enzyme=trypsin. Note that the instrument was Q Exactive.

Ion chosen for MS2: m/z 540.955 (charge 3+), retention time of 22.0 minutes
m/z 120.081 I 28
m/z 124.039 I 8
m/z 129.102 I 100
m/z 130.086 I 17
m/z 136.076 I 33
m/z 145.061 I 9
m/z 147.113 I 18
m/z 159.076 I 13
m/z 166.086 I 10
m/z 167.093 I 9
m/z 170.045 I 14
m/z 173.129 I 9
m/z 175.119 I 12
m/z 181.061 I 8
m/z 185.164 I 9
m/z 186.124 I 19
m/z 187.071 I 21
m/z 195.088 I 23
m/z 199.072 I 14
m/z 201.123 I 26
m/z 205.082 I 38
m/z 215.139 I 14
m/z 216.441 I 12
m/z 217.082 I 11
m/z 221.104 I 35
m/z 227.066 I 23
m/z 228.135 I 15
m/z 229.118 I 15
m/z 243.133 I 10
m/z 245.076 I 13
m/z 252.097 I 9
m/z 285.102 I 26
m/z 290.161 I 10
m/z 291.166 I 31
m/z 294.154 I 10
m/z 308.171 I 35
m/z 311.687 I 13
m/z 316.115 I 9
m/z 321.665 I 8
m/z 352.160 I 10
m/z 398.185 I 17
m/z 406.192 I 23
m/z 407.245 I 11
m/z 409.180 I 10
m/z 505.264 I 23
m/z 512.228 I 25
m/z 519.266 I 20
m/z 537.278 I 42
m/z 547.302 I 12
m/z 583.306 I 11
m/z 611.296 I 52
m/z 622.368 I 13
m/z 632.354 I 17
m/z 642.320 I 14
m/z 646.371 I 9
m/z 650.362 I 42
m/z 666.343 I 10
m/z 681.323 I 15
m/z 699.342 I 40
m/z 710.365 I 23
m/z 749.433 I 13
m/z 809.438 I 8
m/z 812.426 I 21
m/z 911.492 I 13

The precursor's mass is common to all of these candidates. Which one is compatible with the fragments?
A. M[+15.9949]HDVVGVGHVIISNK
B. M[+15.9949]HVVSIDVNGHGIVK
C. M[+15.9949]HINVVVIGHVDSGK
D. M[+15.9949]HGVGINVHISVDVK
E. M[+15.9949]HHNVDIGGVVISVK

C, i.e. M[+15.9949]HINVVVIGHVDSGK. Matches (b and y ions) = 3 for A, 2 for B, 15 for C, 5 for D and 2 for E.

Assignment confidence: 98%
Ion assignments: {"129.102": "y1-H2O", "130.086": "y1-NH3", "147.113": "y1", "186.124": "y2-H2O", "195.088": "y4-NH3^2+", "221.104": "b2-CH4SO", "285.102": "b2", "291.166": "y3", "294.154": "internal GHV", "308.171": "internal IGH", "321.665": "y6^2+", "352.160": "internal HVD", "398.185": "b3", "406.192": "y4", "409.180": "internal GHVD", "505.264": "y5", "512.228": "b4", "547.302": "b5-CH4SO", "583.306": "a5", "611.296": "b5", "642.320": "y6", "646.371": "b6-CH4SO", "699.342": "y7", "710.365": "b6", "809.438": "b7", "812.426": "y8", "911.492": "y9"}